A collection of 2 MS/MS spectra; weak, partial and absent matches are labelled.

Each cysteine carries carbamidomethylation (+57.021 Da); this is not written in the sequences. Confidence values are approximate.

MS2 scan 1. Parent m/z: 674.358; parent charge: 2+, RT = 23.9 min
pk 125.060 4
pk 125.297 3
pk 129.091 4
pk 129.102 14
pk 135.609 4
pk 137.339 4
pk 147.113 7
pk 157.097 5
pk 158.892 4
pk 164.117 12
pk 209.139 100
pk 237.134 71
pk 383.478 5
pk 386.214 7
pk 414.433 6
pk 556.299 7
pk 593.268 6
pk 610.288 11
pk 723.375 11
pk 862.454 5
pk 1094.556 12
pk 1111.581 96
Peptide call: HVPGGGNVQIQNK (0.60)
Fragment matches: 129.102 y1-H2O | 147.113 y1 | 209.139 a2 | 237.134 b2 | 556.299 y11^2+ | 1094.556 y11-NH3 | 1111.581 y11

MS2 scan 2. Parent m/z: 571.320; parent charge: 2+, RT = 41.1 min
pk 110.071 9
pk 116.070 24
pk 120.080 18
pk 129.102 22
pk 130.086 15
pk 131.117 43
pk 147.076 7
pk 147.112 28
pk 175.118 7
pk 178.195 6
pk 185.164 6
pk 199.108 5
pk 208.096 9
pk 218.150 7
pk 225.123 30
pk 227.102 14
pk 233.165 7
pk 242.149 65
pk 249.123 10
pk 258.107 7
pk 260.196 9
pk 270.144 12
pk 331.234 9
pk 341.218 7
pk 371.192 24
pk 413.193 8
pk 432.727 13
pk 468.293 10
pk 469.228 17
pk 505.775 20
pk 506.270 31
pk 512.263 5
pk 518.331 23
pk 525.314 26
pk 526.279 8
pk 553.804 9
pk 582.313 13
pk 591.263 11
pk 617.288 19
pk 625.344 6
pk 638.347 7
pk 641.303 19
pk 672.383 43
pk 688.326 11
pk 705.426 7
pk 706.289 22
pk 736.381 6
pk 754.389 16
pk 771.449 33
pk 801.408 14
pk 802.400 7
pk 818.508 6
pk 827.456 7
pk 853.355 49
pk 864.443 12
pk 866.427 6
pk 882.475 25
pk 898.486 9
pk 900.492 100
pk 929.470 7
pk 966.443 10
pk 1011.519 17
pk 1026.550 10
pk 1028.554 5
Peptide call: LQEVFGHAIK (0.99)
Fragment matches: 110.071 imm. H | 120.080 imm. F | 129.102 y1-H2O | 130.086 y1-NH3 | 147.112 y1 | 225.123 b2-NH3 | 242.149 b2 | 258.107 internal QE | 260.196 y2 | 331.234 y3 | 371.192 b3 | 413.193 internal FGHA | 468.293 y4 | 505.775 y9-H2O^2+ | 506.270 y9-NH3^2+ | 525.314 y5 | 672.383 y6 | 771.449 y7 | 864.443 b8-H2O | 882.475 y8-H2O | 900.492 y8 | 1011.519 y9-NH3 | 1028.554 y9

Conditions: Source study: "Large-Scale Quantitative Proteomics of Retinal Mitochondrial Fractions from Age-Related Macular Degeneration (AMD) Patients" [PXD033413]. Species sampled: Homo sapiens. Experimental condition: material: retinal pigment epithelium, organelle-enriched fraction; clinical group: early AMD (Minnesota Grading System stage 2). Proteins were subjected to digestion with trypsin. Mass spectrometer: Orbitrap Fusion Lumos.